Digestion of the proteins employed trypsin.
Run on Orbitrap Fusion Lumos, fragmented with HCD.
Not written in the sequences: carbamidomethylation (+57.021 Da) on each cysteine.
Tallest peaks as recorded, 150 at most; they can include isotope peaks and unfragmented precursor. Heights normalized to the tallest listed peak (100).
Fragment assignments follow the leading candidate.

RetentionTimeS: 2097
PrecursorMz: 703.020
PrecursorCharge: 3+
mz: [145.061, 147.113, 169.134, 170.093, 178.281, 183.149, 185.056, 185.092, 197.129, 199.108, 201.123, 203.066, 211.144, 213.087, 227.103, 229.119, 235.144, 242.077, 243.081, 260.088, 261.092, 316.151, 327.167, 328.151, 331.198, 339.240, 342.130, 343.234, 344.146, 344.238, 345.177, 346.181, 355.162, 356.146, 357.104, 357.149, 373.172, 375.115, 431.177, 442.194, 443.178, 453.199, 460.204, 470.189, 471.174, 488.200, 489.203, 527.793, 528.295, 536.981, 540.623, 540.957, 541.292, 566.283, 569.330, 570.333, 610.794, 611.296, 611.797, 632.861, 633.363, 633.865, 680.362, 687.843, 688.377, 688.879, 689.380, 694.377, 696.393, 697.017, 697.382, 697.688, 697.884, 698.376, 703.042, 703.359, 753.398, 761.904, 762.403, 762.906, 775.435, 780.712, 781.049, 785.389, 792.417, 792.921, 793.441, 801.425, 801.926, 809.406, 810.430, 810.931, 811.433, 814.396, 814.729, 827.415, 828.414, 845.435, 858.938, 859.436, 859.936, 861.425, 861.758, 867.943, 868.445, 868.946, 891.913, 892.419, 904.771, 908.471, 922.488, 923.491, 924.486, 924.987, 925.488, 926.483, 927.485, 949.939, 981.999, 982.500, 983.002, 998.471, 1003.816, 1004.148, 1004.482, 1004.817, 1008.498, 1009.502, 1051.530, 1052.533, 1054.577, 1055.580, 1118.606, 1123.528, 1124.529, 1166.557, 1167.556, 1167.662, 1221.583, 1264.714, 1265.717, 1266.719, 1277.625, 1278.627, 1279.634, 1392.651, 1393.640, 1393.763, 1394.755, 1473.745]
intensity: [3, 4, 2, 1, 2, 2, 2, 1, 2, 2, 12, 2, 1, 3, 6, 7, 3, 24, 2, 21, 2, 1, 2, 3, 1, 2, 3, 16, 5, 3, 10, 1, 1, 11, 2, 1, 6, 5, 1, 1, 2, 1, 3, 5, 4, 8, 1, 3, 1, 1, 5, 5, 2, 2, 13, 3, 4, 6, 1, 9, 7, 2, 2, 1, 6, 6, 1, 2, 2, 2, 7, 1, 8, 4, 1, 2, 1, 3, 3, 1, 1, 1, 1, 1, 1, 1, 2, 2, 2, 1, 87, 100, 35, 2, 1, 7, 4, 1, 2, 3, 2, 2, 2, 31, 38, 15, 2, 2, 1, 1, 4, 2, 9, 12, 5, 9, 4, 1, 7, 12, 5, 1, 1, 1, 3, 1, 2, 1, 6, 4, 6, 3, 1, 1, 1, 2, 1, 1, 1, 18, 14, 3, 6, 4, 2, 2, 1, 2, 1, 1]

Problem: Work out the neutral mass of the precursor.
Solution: The neutral mass is 2106.038 Da, from (m/z − 1.00728) × 3.

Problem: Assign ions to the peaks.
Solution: {"145.061": "b(2)", "147.113": "y(1)", "169.134": "internal-PV-CO", "183.149": "internal-PI-CO", "185.056": "internal-SD-H2O", "185.092": "internal-DP-CO", "197.129": "internal-PV", "199.108": "internal-PE-CO", "201.123": "internal-DL-CO", "203.066": "internal-SD", "211.144": "internal-PI", "213.087": "internal-DP", "227.103": "internal-PE", "229.119": "internal-DL", "242.077": "b(3)-H2O", "243.081": "b(3)-H2O isotope", "260.088": "b(3)", "261.092": "b(3) isotope", "316.151": "internal-SDL", "339.240": "internal-PIK", "342.130": "internal-DPE", "343.234": "y(3)", "344.146": "internal-DLD", "344.238": "y(3) isotope", "345.177": "a(4)", "346.181": "a(4) isotope", "355.162": "b(4)-H2O", "356.146": "internal-PEE", "357.149": "internal-PEE isotope", "373.172": "b(4)", "431.177": "internal-SDLD", "453.199": "internal-PEEP", "460.204": "a(5)", "470.189": "b(5)-H2O", "471.174": "internal-DPEE", "488.200": "b(5)", "489.203": "b(5) isotope", "527.793": "y(9)++", "528.295": "y(9)++ isotope", "566.283": "internal-PEEPI", "569.330": "y(5)", "570.333": "y(5) isotope", "632.861": "y(11)++", "633.363": "y(11)++ isotope", "633.865": "y(11)++ 2nd isotope", "680.362": "y(6)-H2O", "688.377": "y(12)-H2O++", "688.879": "y(12)-H2O++ isotope", "689.380": "y(12)-H2O++ 2nd isotope", "694.377": "internal-PEEPIK", "696.393": "internal-PIKVEE", "697.017": "p-H2O+++", "697.382": "y(12)++", "697.884": "y(12)++ isotope", "698.376": "y(6)", "753.398": "y(13)-NH3++", "761.904": "y(13)++", "762.403": "y(13)++ isotope", "762.906": "y(13)++ 2nd isotope", "801.425": "y(14)-H2O++", "801.926": "y(14)-H2O++ isotope", "809.406": "y(7)-H2O", "810.430": "y(14)++", "810.931": "y(14)++ isotope", "811.433": "y(14)++ 2nd isotope", "827.415": "y(7)", "828.414": "y(7) isotope", "858.938": "y(15)-H2O++", "859.436": "y(15)-NH3++", "859.936": "y(15)-NH3++ isotope", "867.943": "y(15)++", "868.445": "y(15)++ isotope", "868.946": "y(15)++ 2nd isotope", "908.471": "y(8)-H2O", "924.486": "y(16)++", "924.987": "y(16)++ isotope", "925.488": "y(16)++ 2nd isotope", "926.483": "y(8)", "927.485": "y(8) isotope", "981.999": "y(17)++", "982.500": "y(17)++ isotope", "983.002": "y(17)++ 2nd isotope", "1054.577": "y(9)", "1055.580": "y(9) isotope", "1167.662": "y(10)", "1264.714": "y(11)", "1265.717": "y(11) isotope", "1266.719": "y(11) 2nd isotope", "1392.651": "b(13)-NH3", "1393.763": "y(12)", "1394.755": "y(12) isotope"}

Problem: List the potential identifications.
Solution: GSDLDPEEPIKVEEPEPVK (0.99)

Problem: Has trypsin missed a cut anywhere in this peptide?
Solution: No cut occurred after K11, so the count is 1.

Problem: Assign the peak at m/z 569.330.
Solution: The peak at m/z 569.330 is assigned to y(5), which represents the last 5 residues (PEPVK), charge 1+.

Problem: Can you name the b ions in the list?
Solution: b2, b3, b4 and b5.